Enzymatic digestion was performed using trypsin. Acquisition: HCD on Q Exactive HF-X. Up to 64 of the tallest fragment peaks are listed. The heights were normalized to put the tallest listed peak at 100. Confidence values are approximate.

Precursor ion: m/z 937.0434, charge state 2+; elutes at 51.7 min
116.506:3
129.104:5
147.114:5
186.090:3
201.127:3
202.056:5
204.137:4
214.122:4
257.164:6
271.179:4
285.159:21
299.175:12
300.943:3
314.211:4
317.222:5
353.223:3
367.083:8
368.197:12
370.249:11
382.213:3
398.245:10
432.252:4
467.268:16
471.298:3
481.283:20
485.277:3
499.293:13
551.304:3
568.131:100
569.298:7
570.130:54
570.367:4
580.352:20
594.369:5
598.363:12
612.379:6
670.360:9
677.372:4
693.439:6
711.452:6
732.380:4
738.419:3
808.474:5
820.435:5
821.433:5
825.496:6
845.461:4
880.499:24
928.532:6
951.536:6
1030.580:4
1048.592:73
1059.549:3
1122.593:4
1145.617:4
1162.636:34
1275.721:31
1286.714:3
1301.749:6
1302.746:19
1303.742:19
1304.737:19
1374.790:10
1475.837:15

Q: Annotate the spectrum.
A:
147.114	y1
204.137	y2
317.222	y3
432.252	y4
670.360	y6
880.499	y8
951.536	y9
1048.592	y10
1162.636	y11
1275.721	y12
1374.790	y13
1475.837	y14
738.419	y14^2
214.122	b3
285.159	b4
398.245	b5
499.293	b6
598.363	b7
711.452	b8
825.496	b9
551.304	y5-18
467.268	y9-18^2
1030.580	y10-18
1145.617	y11-17
481.283	b6-18
580.352	b7-18
693.439	b8-18
808.474	b9-17
129.104	a2
257.164	a4
370.249	a5
471.298	a6
570.367	a7
928.532	parent-17^2
186.090	internal-GGA
201.127	internal-TV
299.175	internal-GGAI
314.211	internal-ITV
677.372	internal-PITHDL

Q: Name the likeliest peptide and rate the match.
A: VGGAITVLNPAPITHDLGK (near certain, 99%)

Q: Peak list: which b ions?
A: b3, b4, b5, b6, b7, b8 and b9.

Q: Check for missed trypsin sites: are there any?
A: The peptide contains none.

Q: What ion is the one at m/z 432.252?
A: mz=432.252; ion=y4; description=the last 4 residues (DLGK), charge 1+